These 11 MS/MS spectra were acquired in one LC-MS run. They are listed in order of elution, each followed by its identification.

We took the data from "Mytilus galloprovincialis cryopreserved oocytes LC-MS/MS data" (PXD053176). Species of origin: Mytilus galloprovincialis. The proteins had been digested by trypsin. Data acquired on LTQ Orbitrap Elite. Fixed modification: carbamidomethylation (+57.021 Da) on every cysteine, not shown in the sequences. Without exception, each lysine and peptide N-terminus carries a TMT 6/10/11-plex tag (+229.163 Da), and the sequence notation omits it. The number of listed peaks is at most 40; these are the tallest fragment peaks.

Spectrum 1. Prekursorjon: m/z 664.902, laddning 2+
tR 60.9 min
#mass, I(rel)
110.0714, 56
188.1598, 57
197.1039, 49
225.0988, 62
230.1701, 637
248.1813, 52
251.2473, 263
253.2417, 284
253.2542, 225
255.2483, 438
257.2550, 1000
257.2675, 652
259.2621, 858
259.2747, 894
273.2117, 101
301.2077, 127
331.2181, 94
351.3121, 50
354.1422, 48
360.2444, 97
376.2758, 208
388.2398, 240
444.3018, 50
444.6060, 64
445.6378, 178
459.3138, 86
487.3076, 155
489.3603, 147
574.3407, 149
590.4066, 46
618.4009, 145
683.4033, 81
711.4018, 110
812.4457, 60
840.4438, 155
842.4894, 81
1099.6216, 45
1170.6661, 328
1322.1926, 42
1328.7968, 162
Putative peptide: ASVSHELK
Posterior probability: 0.99
Assignments:
110.07  imm. H
230.17  intact tag
273.21  a1+
301.21  b1+
354.14  internal SHE
360.24  a2+
376.28  y1+
388.24  b2+
459.31  a3+
487.31  b3+
489.36  y2+
574.34  b4+
618.40  y3+
683.40  a5+
711.40  b5+
812.45  a6+
840.44  b6+
842.49  y5+
1328.80  precursor+

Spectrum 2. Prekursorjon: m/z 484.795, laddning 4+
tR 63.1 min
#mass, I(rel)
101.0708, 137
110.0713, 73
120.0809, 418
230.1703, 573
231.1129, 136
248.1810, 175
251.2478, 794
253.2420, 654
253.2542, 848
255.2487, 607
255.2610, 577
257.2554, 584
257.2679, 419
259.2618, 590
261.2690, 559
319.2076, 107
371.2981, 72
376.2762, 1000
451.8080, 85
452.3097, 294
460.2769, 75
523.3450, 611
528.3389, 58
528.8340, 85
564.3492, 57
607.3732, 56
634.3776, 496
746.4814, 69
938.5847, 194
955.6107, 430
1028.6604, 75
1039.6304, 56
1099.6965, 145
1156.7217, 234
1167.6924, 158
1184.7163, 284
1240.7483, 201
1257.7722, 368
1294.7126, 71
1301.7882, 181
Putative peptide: KRPDTAGTQFK
Posterior probability: 0.99
Assignments:
101.07  imm. Q
120.08  imm. F
230.17  intact tag
319.21  b4+++
376.28  y1+
523.35  y2+
528.83  b5++
564.35  b6++
634.38  y3-NH3+
938.58  b4-NH3+
955.61  b4+
1039.63  b5-NH3+
1156.72  a7+
1167.69  b7-NH3+
1184.72  b7+

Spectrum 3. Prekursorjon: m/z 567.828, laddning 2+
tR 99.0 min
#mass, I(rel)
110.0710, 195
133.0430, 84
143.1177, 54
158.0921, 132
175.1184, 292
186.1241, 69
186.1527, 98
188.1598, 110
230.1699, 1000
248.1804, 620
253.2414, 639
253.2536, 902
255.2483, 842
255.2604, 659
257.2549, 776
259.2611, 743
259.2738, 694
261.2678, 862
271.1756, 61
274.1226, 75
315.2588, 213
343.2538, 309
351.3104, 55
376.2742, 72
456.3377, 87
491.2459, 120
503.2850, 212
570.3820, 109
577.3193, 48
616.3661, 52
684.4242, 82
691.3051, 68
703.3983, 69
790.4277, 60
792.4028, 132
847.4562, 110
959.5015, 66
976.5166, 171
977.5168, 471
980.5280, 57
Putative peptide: LCISSGLR
Posterior probability: 0.90
Assignments:
133.04  imm. C(cam)
158.09  y1-NH3+
175.12  y1+
230.17  intact tag
271.18  y2-NH3+
315.26  a1+
343.25  b1+
503.29  b2+
616.37  b3+
703.40  b4+
790.43  b5+
792.40  y7+
847.46  b6+

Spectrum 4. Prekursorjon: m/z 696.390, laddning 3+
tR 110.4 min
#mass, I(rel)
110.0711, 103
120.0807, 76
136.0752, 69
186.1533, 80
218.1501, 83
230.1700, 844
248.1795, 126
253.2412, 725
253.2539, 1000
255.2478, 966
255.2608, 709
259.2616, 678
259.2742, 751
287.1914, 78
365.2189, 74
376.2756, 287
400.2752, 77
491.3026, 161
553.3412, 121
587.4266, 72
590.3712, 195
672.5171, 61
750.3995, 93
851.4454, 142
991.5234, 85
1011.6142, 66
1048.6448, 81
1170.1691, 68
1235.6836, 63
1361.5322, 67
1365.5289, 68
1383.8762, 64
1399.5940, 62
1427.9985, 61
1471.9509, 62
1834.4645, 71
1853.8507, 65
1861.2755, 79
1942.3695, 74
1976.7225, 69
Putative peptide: KLSFNGMTCVDK
Posterior probability: 0.90
Assignments:
120.08  imm. F
230.17  intact tag
376.28  y1+
491.30  y2+
553.34  b6++
587.43  b1+
590.37  y3+
672.52  a2+
750.40  y4+
851.45  y5+
1048.64  b5+

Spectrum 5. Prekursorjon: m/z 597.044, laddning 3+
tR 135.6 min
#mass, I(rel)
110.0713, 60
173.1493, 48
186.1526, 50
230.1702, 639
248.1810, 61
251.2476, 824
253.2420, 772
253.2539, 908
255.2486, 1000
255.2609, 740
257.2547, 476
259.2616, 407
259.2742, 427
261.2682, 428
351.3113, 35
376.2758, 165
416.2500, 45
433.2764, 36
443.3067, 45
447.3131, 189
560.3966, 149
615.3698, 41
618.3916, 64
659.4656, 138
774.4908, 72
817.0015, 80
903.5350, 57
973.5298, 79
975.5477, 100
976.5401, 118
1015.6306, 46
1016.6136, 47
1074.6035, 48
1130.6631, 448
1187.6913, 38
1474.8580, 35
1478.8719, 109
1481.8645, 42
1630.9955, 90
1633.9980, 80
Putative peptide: WKLEDVLAK
Posterior probability: 0.99
Assignments:
230.17  intact tag
376.28  y1+
416.25  b1+
447.31  y2+
560.40  y3+
615.37  b6++
659.47  y4+
774.49  y5+
903.54  y6+
1015.63  b4+
1016.61  y7+
1130.66  b5+

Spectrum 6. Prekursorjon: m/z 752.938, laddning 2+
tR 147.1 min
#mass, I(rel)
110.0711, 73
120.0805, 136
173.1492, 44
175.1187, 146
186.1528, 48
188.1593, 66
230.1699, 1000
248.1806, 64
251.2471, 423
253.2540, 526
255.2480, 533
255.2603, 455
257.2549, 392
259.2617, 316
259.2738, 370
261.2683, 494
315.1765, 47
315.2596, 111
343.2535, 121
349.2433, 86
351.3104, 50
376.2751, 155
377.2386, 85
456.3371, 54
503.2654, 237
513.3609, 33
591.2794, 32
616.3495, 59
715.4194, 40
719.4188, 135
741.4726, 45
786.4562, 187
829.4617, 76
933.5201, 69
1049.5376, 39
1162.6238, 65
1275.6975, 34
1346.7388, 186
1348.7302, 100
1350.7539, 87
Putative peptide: ILQSDFLNAVR
Posterior probability: 0.90
Assignments:
120.08  imm. F
175.12  y1+
230.17  intact tag
315.26  a1+
343.25  b1+
456.34  b2+
719.42  y6+
786.46  b5+
933.52  b6+
1049.54  y9+
1162.62  y10+

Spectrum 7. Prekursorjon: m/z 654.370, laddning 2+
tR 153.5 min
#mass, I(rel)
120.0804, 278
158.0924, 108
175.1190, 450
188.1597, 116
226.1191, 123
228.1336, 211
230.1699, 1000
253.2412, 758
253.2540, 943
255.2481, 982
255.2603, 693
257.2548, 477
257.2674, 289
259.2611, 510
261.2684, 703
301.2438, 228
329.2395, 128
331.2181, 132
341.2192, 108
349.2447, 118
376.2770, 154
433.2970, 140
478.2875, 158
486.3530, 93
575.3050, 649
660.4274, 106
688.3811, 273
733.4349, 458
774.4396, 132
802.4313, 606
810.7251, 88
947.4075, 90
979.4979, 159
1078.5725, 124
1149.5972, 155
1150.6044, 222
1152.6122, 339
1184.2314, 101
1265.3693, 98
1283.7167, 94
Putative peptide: VMDLNIFAR
Posterior probability: 0.95
Assignments:
120.08  imm. F
158.09  y1-NH3+
175.12  y1+
230.17  intact tag
301.24  a1+
329.24  b1+
341.22  internal LNI
575.31  b3+
688.38  b4+
733.43  y6+
774.44  a5+
802.43  b5+
979.50  y8+

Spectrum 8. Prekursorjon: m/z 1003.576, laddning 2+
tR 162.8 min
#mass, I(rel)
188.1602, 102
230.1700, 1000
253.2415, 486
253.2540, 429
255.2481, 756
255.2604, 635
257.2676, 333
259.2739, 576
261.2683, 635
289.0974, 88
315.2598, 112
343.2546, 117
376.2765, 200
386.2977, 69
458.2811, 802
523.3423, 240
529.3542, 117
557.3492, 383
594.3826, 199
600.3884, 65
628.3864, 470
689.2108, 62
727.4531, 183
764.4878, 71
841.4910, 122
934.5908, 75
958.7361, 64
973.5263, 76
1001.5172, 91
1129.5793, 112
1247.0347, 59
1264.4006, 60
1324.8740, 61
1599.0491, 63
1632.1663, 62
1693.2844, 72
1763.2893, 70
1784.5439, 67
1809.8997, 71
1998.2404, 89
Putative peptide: LDVAVNCAGIGIAFK
Posterior probability: 0.99
Assignments:
230.17  intact tag
289.10  internal CAG
315.26  a1+
343.25  b1+
376.28  y1+
458.28  b2+
523.34  y2+
529.35  a3+
557.35  b3+
594.38  y3+
600.39  a4+
628.39  b4+
727.45  b5+
764.49  y5+
841.49  b6+
934.59  y7+
973.53  a7+
1001.52  b7+
1129.58  b9+

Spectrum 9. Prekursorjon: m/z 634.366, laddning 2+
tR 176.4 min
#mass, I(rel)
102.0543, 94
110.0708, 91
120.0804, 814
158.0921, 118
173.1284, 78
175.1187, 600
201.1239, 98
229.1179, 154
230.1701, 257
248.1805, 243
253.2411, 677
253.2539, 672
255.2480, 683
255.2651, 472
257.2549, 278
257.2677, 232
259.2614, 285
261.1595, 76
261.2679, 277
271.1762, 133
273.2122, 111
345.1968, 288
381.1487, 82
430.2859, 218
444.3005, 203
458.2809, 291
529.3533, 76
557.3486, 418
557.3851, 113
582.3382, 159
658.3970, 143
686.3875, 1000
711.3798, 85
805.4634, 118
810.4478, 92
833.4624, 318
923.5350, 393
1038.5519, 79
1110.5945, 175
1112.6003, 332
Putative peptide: DIVEFFLR
Posterior probability: 0.99
Assignments:
102.05  imm. E
120.08  imm. F
158.09  y1-NH3+
175.12  y1+
201.12  internal VE-CO
229.12  internal VE
230.17  intact tag
261.16  internal FL
271.18  y2-NH3+
345.20  b1+
430.29  a2+
458.28  b2+
529.35  a3+
557.35  b3+
582.34  y4+
658.40  a4+
686.39  b4+
711.38  y5+
805.46  a5+
810.45  y6+
833.46  b5+
923.54  y7+

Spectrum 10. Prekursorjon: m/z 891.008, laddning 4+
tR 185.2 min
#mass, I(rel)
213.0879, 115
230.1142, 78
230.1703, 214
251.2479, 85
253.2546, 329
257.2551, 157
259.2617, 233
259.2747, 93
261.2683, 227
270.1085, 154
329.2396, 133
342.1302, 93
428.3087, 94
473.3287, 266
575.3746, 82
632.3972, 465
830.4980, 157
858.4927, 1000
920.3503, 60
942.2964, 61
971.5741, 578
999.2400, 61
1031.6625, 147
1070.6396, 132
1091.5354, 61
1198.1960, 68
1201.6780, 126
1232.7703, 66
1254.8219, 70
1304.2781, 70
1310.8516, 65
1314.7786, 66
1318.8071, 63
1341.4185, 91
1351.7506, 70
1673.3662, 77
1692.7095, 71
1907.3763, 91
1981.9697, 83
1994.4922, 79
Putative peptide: VVFGPELVMLGPDEQFTQLSLSGGKPK
Posterior probability: 0.90
Assignments:
213.09  internal PD
230.11  internal TQ
230.17  intact tag
270.11  internal GPD
329.24  b1+
342.13  internal PDE
428.31  b2+
473.33  y2+
575.37  b3+
632.40  b4+
830.50  a6+
858.49  b6+
971.57  b7+
1031.66  y6+
1070.64  b8+
1201.68  b9+
1314.78  b10+

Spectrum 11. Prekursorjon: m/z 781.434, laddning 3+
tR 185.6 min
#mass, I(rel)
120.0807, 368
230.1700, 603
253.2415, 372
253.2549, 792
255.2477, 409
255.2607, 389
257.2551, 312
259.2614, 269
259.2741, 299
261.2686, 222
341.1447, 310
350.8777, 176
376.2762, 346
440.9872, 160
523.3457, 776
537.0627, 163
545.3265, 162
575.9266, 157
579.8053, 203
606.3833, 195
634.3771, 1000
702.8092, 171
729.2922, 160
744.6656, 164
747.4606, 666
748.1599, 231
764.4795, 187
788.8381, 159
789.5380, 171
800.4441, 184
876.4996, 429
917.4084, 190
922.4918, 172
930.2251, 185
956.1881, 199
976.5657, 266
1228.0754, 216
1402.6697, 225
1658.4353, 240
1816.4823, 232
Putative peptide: FVSALEQFSQPDQLFK
Posterior probability: 0.90
Assignments:
120.08  imm. F
230.17  intact tag
341.14  internal QPD
376.28  y1+
523.35  y2+
545.33  b3-H2O+
606.38  a4+
634.38  b4+
747.46  b5+
876.50  b6+
976.57  y6+